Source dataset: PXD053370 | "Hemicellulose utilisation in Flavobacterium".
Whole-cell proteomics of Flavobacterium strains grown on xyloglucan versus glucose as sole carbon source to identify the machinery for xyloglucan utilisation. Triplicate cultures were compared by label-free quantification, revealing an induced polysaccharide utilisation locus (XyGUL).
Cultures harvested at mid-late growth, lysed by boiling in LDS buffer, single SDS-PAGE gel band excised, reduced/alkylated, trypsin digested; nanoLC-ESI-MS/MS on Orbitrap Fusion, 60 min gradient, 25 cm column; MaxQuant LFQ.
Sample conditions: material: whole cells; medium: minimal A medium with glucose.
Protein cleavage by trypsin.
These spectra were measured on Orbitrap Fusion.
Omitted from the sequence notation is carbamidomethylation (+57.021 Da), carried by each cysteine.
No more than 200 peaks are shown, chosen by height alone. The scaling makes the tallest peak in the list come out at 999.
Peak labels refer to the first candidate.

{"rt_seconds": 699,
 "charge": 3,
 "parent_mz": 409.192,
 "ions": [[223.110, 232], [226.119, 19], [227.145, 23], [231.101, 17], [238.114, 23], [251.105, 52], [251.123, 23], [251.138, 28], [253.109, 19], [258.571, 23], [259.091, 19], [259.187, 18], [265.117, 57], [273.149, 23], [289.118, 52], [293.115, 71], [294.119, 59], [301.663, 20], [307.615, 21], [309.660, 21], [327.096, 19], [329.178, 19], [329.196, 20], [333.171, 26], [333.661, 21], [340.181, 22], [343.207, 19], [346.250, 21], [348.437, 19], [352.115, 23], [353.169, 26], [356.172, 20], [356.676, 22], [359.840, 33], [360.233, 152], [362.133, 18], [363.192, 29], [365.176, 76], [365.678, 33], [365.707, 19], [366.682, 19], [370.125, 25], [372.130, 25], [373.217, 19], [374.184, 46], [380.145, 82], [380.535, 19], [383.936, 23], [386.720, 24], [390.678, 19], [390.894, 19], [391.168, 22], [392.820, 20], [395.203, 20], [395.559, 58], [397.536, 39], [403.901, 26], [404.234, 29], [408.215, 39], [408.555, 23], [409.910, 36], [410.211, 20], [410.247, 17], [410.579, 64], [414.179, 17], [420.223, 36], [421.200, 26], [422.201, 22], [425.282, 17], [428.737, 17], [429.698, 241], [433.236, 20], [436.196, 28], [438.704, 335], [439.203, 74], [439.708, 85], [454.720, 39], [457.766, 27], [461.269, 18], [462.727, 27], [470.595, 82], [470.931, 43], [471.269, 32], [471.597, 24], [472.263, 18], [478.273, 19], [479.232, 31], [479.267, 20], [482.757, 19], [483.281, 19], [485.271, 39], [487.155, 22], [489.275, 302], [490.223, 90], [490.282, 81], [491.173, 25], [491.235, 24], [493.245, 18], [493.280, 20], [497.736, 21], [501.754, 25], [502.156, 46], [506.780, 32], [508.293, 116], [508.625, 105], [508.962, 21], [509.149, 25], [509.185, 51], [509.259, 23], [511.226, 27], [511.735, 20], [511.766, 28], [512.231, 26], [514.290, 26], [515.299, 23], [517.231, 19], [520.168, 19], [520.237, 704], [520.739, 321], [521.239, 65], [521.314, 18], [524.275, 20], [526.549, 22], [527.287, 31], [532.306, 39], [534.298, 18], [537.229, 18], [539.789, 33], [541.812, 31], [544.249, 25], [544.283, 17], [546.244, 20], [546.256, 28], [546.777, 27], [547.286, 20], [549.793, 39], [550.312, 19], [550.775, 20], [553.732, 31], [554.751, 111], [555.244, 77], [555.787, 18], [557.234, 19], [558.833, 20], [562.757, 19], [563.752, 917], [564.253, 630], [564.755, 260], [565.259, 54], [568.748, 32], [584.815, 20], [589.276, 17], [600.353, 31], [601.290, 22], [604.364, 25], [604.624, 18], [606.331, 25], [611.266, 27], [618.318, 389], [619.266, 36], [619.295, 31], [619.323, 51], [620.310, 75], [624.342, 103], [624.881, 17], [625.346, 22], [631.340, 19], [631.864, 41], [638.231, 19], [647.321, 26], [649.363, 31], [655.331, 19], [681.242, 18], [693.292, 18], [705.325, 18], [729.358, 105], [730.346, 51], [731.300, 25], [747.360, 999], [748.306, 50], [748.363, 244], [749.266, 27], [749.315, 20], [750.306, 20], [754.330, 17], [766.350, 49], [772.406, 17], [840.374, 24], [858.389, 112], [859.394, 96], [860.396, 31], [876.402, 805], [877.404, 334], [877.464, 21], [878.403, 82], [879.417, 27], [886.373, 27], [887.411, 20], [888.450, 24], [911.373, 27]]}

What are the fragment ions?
{"360.233": "y(3) +GRK", "489.275": "y(4) +E", "618.318": "y(5) +E", "309.660": "y(5) 2+", "747.360": "y(6) +E", "374.184": "y(6) 2+", "876.402": "y(7) +E", "438.704": "y(7) 2+", "520.237": "y(8) 2+ +Y", "563.752": "y(9) 2+ +S", "343.207": "y(3)-NH3", "471.269": "y(4)-H2O", "601.290": "y(5)-NH3", "365.176": "y(6)-H2O 2+", "858.389": "y(7)-H2O", "429.698": "y(7)-H2O 2+", "511.226": "y(8)-H2O 2+", "554.751": "y(9)-H2O 2+", "555.244": "y(9)-NH3 2+", "259.091": "int. EE", "362.133": "int. SYE-H2O", "380.145": "int. SYE", "509.185": "int. SYEE", "365.678": "y(6)-H2O 2+ iso1", "439.203": "y(7) 2+ iso1", "490.282": "y(4) iso1", "520.739": "y(8) 2+ iso1", "521.239": "y(8) 2+ iso2", "564.253": "y(9) 2+ iso1", "564.755": "y(9) 2+ iso2", "565.259": "y(9) 2+ iso3", "619.323": "y(5) iso1", "748.363": "y(6) iso1", "859.394": "y(7)-H2O iso1", "860.396": "y(7)-H2O iso2", "877.404": "y(7) iso1", "878.403": "y(7) iso2"}

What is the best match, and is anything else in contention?
- VSYEEEEGRK: 99%

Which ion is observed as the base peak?
m/z 747.360 corresponds to y(6), i.e. the last 6 residues (EEEGRK), charge 1+.

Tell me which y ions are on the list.
y3, y4, y5, y6, y7, y8 and y9.